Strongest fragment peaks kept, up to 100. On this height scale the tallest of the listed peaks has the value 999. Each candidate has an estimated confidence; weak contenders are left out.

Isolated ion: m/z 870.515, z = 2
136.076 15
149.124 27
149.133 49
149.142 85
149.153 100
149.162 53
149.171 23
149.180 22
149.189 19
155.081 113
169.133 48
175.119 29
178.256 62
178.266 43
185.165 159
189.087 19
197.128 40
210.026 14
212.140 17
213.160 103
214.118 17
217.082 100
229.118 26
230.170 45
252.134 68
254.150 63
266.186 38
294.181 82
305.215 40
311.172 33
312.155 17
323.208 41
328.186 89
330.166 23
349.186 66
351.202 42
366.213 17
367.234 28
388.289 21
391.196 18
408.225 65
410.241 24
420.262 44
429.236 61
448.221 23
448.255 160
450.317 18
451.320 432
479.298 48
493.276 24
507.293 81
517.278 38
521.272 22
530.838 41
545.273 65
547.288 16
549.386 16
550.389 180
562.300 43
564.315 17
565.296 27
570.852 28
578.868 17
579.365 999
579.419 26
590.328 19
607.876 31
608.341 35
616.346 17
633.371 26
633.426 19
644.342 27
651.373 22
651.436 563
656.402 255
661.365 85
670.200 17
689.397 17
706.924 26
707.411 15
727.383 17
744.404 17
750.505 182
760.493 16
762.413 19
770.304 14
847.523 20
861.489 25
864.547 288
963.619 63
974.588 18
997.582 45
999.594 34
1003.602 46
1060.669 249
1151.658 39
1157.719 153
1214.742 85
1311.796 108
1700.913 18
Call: VLDTPGPPVNVTVK[TMTpro]
P(correct): 0.99
Mods: a TMTpro tag on K14 | Elemental formula: C73[13C]7H135N17[15N]2O23 | Protein match: Titin (Ttn, A2ASS6)
Ion assignments:
155.08,internal PG
169.13,internal PV-28
185.17,a_2
189.09,internal DT-28
197.13,internal PV
213.16,b_2
214.12,internal VN
217.08,internal DT
229.12,internal LD
252.13,internal PGP
294.18,internal PPV
305.22,tag ion
311.17,internal PVN
312.16,internal LDT-18
328.19,b_3
330.17,internal LDT
349.19,internal PGPP
351.20,internal GPPV
408.23,internal PPVN
410.24,internal PVNV
429.24,b_4
448.26,internal PGPPV
451.32,y_1
507.29,internal PPVNV
530.84,y_7(2+)
550.39,y_2
562.30,internal PGPPVN
565.30,b_6-18
570.85,y_8-17(2+)
579.37,y_8(2+)
607.88,y_9(2+)
608.34,internal PPVNVT
633.43,y_3-18
651.44,y_3
656.40,y_10(2+)
706.92,y_11(2+)
750.51,y_4
847.52,y_5-17
864.55,y_5
963.62,y_6
1060.67,y_7
1157.72,y_8
1214.74,y_9
1311.80,y_10

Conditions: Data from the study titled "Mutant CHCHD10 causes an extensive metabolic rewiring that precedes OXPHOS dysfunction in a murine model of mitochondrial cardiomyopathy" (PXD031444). The sample was sourced from Mus musculus. Sample conditions: material: heart. The enzyme used for digestion was trypsin. Acquisition: HCD on Orbitrap Fusion Lumos.